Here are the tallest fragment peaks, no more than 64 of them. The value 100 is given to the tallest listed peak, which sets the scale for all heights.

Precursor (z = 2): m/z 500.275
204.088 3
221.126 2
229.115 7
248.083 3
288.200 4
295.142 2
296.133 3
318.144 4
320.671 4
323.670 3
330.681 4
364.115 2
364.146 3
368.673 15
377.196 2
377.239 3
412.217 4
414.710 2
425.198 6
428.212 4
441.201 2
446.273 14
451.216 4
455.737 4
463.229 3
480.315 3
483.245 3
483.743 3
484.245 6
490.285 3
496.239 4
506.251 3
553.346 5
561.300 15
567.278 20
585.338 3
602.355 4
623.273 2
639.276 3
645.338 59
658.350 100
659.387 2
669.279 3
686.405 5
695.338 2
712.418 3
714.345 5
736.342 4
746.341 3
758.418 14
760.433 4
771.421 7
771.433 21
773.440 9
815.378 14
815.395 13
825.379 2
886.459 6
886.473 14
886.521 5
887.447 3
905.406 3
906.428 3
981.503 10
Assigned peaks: y4 = 446.273, y5 = 561.300, y6 = 658.350, y7 = 771.433, y8 = 886.459, b2 = 229.115, y6-H2O(2+) = 320.671
Likeliest peptide: LDLPDTAVR - 0.99
Modifications: none
Matched intensity: 34%
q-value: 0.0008
Protein's organism: Caulobacter vibrioides
Precursor neutral mass: 998.535 Da

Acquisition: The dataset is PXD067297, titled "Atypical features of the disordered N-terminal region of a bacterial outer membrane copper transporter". The sample under study is from Caulobacter vibrioides NA1000. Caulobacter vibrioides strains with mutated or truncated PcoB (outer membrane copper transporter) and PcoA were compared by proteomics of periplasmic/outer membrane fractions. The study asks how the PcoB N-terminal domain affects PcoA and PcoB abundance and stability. The digestion used trypsin. Run on timsTOF Pro.